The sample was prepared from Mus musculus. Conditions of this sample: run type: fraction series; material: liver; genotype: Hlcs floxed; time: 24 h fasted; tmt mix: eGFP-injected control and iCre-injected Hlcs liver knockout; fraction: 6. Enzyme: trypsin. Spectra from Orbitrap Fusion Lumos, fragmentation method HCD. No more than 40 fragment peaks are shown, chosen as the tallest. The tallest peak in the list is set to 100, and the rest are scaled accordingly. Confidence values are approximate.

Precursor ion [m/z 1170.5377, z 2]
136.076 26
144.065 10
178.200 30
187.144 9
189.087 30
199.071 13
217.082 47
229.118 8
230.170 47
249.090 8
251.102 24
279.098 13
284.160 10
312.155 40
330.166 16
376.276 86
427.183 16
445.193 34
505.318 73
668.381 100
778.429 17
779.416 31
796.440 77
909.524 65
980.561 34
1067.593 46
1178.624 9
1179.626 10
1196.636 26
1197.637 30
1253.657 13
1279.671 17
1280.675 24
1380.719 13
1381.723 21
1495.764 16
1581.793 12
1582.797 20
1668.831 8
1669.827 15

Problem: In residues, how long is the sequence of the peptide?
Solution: 18 amino acid residues.

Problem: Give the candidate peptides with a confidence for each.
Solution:
  DTLDYSSNTM[Oxidation]ESALQYEK[TMT6plex]: 99%

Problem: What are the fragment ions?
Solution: immonium Y = 136.076; a2 = 189.087; b2-H2O = 199.071; b2 = 217.082; internal LD = 229.118; intact tag = 230.170; internal TM[Oxidation] = 249.090; internal YS = 251.102; internal DY = 279.098; b3-H2O = 312.155; b3 = 330.166; y1 = 376.276; b4-H2O = 427.183; b4 = 445.193; y2 = 505.318; y3 = 668.381; y4-H2O = 778.429; y4-NH3 = 779.416; y4 = 796.440; y5 = 909.524; y6 = 980.561; y7 = 1067.593; y8-H2O = 1178.624; y8-H2O+i = 1179.626; y8 = 1196.636; y8+i = 1197.637; y9-CH4SO = 1279.671; y9-CH4SO+i = 1280.675; y10-CH4SO = 1380.719; y10-CH4SO+i = 1381.723; y12-CH4SO = 1581.793; y12-CH4SO+i = 1582.797; y13-CH4SO = 1668.831; y13-CH4SO+i = 1669.827

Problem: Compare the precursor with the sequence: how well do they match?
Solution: theoretical_mz=1170.5412; error=-3.0 ppm.

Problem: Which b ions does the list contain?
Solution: b2, b3 and b4.

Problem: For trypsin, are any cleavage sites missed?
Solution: No site was missed.